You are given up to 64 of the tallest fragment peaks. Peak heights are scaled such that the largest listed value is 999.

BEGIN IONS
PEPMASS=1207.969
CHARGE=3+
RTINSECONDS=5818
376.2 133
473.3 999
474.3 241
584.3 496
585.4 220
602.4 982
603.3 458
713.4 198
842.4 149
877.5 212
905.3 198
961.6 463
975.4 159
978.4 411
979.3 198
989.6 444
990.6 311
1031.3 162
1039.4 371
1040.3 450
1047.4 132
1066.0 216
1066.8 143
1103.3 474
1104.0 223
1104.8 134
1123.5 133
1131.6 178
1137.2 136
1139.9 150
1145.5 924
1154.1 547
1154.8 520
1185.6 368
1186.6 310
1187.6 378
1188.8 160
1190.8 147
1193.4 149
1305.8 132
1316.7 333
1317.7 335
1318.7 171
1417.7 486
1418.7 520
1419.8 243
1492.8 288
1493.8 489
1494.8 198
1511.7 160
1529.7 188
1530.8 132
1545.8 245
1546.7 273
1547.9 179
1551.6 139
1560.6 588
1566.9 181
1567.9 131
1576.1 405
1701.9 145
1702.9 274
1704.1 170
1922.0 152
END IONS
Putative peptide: YNILPEK[TMT6plex]EEFPFALGVQTLPQTC[Carbamidomethyl]DEPK[TMT6plex], probability 90%
Molecular formula: C160[13C]8H259N35[15N]2O49S
Theoretical neutral mass: 3620.8842 Da
Explained intensity: 54%
Cleavages seen: 13 of 26
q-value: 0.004
Protein's organism: Homo sapiens
Precursor neutral mass: 3620.885 Da
Residues whose order the peaks leave open: Y1-L4, E6-F10, P11-L14, L19-Q21, C23-D24
Interpreted peaks:
- 376.2: y1+
- 473.3: y2+
- 474.3: y2+ 13C
- 584.3: b5-NH3+ or y3-H2O+
- 602.4: y3+
- 603.3: y3+ 13C
- 713.4: b6-NH3+
- 842.4: y13-H2O++
- 877.5: y5+
- 978.4: y6+
- 979.3: y6+ 13C
- 989.6: b15++
- 1039.4: b16++
- 1040.3: y23+++
- 1066.0: y17++
- 1103.3: b17++
- 1154.1: b18++
- 1185.6: y8-H2O+
- 1186.6: y8-H2O+ 13C
- 1316.7: y9+
- 1317.7: a9+
- 1417.7: y10+
- 1418.7: y10+ 13C
- 1492.8: b10+
- 1511.7: y22++
- 1545.8: y11+
- 1546.7: y11+ 13C
- 1701.9: y13+

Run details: The sample was taken from Homo sapiens. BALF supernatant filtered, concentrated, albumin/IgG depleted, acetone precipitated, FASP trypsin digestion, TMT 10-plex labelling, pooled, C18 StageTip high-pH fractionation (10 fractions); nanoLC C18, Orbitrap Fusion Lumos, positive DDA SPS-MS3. Proteolysis: trypsin. The instrument was Orbitrap Fusion Lumos, and the fragmentation method was CID. MS2 resolution: low (0.5 m/z tolerance).